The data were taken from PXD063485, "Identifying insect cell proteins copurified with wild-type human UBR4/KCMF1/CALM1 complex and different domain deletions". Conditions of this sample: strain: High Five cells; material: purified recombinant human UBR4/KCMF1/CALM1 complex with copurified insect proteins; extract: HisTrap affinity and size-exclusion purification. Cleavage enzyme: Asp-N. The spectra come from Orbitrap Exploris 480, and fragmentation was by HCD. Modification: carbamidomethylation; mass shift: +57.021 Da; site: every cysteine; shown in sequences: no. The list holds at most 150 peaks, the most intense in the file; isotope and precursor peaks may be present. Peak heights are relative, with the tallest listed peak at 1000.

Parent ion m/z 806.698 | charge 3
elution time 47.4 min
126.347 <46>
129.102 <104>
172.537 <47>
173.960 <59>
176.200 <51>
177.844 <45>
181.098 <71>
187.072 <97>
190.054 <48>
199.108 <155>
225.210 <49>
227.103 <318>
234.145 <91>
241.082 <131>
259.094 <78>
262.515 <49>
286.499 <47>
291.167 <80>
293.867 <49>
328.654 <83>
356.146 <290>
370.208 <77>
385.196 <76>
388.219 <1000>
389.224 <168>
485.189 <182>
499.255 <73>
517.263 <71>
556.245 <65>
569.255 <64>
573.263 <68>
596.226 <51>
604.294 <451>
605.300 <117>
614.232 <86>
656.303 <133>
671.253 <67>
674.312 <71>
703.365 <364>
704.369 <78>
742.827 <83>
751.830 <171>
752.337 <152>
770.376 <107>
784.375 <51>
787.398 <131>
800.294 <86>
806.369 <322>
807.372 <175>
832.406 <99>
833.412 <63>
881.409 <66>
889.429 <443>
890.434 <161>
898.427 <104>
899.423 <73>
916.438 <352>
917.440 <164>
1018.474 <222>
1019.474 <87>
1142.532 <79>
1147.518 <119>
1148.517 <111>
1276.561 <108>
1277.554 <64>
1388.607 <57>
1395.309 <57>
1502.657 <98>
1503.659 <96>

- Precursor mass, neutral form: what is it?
  2417.072 Da, calculated as (m/z − 1.00728) × 3.

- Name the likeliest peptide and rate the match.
  DSKGNATLEPEEEEGEVSEPGSK - 0.99

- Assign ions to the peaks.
  y4: 388.219
y6: 604.294
y9: 889.429
y7: 703.365
b9: 916.438
int. EP: 227.103
int. EPE: 356.146
y10: 1018.474
int. EPEE: 485.189
y14++: 751.830
y4 iso1: 389.224
b9 iso1: 917.440
y9 iso1: 890.434
int. EP-CO: 199.108
y14++ iso1: 752.337
b7-H2O: 656.303
b8: 787.398
int. EE-H2O: 241.082
y11: 1147.518
y6 iso1: 605.300
y11 iso1: 1148.517
y12: 1276.561
b8-NH3: 770.376
y1-H2O: 129.102
b9-H2O: 898.427
y8: 832.406
y14: 1502.657
int. EG: 187.072
y14 iso1: 1503.659
y2: 234.145
y10 iso1: 1019.474
int. PEEEE: 614.232
b7-H2O++: 328.654
y14-H2O++: 742.827
y3: 291.167
b11: 1142.532
y7 iso1: 704.369
int. EE: 259.094
y4-H2O: 370.208
b8-H2O++: 385.196
y5-H2O: 499.255
b9-H2O iso1: 899.423
y5: 517.263
b7: 674.312
b6: 573.263
int. PEEEEG: 671.253
y12 iso1: 1277.554
y8 iso1: 833.412

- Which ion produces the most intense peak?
  Ion: y4. m/z: 388.219. Corresponds to the last 4 residues (PGSK), charge 1+.